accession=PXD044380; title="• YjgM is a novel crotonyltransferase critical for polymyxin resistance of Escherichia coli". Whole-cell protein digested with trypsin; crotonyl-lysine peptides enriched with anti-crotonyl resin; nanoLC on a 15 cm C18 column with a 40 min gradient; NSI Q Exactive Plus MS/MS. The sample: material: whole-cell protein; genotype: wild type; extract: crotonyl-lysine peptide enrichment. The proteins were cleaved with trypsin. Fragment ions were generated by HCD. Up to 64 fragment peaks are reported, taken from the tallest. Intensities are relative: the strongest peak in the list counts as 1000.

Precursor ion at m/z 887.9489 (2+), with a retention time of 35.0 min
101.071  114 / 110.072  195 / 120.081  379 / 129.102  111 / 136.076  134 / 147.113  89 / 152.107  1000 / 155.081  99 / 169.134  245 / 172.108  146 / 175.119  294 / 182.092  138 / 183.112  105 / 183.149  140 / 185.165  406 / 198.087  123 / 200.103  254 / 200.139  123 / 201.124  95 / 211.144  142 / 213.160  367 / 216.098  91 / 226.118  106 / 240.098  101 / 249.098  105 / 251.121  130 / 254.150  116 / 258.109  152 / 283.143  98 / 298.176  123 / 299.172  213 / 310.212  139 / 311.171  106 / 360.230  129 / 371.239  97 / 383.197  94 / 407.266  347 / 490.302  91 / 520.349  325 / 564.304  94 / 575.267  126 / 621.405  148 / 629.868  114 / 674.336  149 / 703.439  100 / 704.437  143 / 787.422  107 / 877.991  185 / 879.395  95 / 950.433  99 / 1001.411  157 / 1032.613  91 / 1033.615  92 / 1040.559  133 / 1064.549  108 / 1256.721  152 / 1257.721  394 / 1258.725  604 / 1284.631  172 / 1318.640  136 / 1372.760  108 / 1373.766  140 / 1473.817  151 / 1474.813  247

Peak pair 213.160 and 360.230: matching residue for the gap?
Observed difference: 147.070. Matching residue: phenylalanine (F). Residue mass: 147.068.

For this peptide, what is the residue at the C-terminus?
K (lysine).

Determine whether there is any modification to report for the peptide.
Yes. Present: crotonylation on K8.

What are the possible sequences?
VIFMDEGK[+68.0262]IVEDSPK
Conf.: confident, 99%

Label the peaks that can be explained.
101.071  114 ? / 110.072  195 ? / 120.081  379 immonium F / 129.102  111 y1-H2O / 136.076  134 ? / 147.113  89 y1 / 152.107  1000 ? / 155.081  99 ? / 169.134  245 ? / 172.108  146 ? / 175.119  294 ? / 182.092  138 ? / 183.112  105 ? / 183.149  140 ? / 185.165  406 a2 / 198.087  123 ? / 200.103  254 ? / 200.139  123 ? / 201.124  95 ? / 211.144  142 ? / 213.160  367 b2 / 216.098  91 ? / 226.118  106 ? / 240.098  101 ? / 249.098  105 ? / 251.121  130 ? / 254.150  116 ? / 258.109  152 ? / 283.143  98 ? / 298.176  123 ? / 299.172  213 ? / 310.212  139 ? / 311.171  106 ? / 360.230  129 b3 / 371.239  97 ? / 383.197  94 ? / 407.266  347 ? / 490.302  91 ? / 520.349  325 ? / 564.304  94 ? / 575.267  126 y5 / 621.405  148 ? / 629.868  114 ? / 674.336  149 y6 / 703.439  100 ? / 704.437  143 ? / 787.422  107 y7 / 877.991  185 ? / 879.395  95 ? / 950.433  99 ? / 1001.411  157 ? / 1032.613  91 ? / 1033.615  92 ? / 1040.559  133 y9 / 1064.549  108 ? / 1256.721  152 ? / 1257.721  394 ? / 1258.725  604 ? / 1284.631  172 y11 / 1318.640  136 ? / 1372.760  108 ? / 1373.766  140 ? / 1473.817  151 ? / 1474.813  247 ?

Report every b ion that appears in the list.
b2 and b3.